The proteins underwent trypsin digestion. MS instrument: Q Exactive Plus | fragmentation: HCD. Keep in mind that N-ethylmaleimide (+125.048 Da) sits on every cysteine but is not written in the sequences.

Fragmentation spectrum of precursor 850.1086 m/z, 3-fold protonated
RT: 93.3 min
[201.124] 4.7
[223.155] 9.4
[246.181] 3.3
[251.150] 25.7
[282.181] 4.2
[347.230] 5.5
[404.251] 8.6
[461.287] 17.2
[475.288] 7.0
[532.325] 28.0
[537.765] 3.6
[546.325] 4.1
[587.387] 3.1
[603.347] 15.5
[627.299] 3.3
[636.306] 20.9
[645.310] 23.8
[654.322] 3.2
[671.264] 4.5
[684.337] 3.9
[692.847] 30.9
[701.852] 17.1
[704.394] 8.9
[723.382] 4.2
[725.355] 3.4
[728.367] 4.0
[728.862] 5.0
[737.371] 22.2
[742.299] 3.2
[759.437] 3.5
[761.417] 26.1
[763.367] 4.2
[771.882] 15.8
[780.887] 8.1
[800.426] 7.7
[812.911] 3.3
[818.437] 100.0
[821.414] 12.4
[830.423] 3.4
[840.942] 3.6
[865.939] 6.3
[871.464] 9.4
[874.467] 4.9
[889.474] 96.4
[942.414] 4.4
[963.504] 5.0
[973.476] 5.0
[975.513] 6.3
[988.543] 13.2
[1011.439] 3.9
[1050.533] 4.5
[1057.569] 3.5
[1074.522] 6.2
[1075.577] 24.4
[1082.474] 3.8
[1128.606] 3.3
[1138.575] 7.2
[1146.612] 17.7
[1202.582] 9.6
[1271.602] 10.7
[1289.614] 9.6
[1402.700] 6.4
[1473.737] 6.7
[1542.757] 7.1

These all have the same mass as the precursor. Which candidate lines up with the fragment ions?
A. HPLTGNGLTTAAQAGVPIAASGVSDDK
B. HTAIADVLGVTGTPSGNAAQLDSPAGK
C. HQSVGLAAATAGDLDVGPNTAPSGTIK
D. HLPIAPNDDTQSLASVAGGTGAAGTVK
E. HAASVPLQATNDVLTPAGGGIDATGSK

D, peptide HLPIAPNDDTQSLASVAGGTGAAGTVK.

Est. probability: 99%
Interpreted peaks:
int SL 201.124
a2 223.155
y2 246.181
b2 251.150
int PIA 282.181
y3 347.230
y4 404.251
b4 461.287
y5 475.288
b5 532.325
b10²⁺ 537.765
y6 546.325
y7 603.347
b12-H2O²⁺ 636.306
b12²⁺ 645.310
int PNDDTQ 671.264
b13-H2O²⁺ 692.847
b13²⁺ 701.852
y8 704.394
b14-H2O²⁺ 728.367
b14-NH3²⁺ 728.862
b14²⁺ 737.371
y9 761.417
b15-H2O²⁺ 771.882
b15²⁺ 780.887
y10-H2O 800.426
y10 818.437
b16-H2O²⁺ 821.414
b16²⁺ 830.423
b17²⁺ 865.939
y11-H2O 871.464
y11 889.474
b9 973.476
y12 988.543
y13-H2O 1057.569
b10 1074.522
y13 1075.577
y14-H2O 1128.606
y14 1146.612
b11 1202.582
b12-H2O 1271.602
b12 1289.614
b13 1402.700
b14 1473.737
b15-H2O 1542.757